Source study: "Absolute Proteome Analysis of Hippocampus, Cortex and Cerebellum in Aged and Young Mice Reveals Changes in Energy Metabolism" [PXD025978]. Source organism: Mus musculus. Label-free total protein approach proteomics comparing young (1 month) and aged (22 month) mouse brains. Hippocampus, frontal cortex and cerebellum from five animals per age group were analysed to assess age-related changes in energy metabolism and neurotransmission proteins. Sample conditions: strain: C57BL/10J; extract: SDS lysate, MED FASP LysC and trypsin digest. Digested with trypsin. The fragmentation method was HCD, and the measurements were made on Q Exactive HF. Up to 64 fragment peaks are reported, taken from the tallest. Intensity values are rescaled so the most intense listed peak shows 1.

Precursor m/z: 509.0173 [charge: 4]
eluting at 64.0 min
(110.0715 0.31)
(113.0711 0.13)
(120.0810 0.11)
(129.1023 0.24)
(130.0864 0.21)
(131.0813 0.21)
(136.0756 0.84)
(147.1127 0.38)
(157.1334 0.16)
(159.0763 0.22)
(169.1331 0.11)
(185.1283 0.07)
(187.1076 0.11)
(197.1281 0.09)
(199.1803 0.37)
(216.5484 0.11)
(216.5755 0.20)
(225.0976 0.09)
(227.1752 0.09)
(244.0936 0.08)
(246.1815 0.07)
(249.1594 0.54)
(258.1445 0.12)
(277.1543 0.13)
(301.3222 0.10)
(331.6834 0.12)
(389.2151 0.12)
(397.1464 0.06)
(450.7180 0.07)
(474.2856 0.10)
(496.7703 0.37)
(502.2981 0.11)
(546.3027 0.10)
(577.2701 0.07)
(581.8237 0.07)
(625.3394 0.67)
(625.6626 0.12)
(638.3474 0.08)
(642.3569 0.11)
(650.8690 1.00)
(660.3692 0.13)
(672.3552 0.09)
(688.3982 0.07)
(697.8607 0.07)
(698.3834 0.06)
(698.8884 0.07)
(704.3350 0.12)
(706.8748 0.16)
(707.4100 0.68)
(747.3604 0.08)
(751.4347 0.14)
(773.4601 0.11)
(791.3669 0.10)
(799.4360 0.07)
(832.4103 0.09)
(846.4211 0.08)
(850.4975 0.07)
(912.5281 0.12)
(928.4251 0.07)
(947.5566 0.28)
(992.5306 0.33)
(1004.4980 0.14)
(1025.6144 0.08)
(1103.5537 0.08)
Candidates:
1) GTFRDLGDSHPVLYQSLK: 90%
Modified residues: none
Elemental formula: C91H141N25O28
Calculated mass: 2032.0378 Da
Share of listed intensity explained: 31%
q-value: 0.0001
Protein's organism: Mus musculus
Observed mass: 2032.040 Da
Labelled peaks: 147.1127 (y1) | 638.3474 (y5) | 751.4347 (y6) | 850.4975 (y7) | 947.5566 (y8) | 474.2856 (y8++) | 672.3552 (y12++) | 625.6626 (y16+++) | 159.0763 (b2) | 577.2701 (b5) | 129.1023 (y1-H2O) | 130.0864 (y1-NH3) | 131.0813 (a2) | 397.1464 (int GDSH) | 110.0715 (immonium H) | 120.0810 (immonium F) | 136.0756 (immonium Y)